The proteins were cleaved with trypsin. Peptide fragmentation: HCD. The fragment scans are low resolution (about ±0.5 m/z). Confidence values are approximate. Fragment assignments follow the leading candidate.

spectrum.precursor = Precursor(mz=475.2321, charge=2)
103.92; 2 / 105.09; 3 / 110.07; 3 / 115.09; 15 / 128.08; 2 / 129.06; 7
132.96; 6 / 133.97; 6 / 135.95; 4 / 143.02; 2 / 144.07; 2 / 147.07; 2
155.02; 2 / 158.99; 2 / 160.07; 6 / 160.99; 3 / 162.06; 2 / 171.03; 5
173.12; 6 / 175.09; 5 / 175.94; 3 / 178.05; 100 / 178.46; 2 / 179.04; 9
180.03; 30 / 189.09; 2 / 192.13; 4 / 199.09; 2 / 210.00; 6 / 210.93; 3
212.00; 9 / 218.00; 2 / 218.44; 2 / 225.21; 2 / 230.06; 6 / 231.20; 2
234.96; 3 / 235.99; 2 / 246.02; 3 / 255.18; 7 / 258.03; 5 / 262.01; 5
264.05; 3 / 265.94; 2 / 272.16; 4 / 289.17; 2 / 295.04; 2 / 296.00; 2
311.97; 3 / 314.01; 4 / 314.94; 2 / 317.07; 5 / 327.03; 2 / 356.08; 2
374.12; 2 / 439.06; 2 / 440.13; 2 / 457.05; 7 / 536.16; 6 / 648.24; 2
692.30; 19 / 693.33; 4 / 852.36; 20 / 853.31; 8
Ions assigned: y1 (175.09), y2 (272.16), y4 (536.16), y6 (692.30), y7 (852.36), b2 (258.03), y2-NH3 (255.18), a2 (230.06), immonium Y (135.95), y6 M+1 (693.33), y7 M+1 (853.31)
Call: PC(+57.02)GVYTPR (fairly confident, 85%); or another sequence or form (doubtful, 15%)
Mods: carbamidomethylation on C2
Formula: C41H64N12O12S
Monoisotopic mass: 948.4487 Da
Error: +1.0 ppm
Intensity explained: 22%
Bond coverage: 5 of 7
Termini: one end was not made by the enzyme
Order not fixed by the main ion series: G3-V4, Y5-T6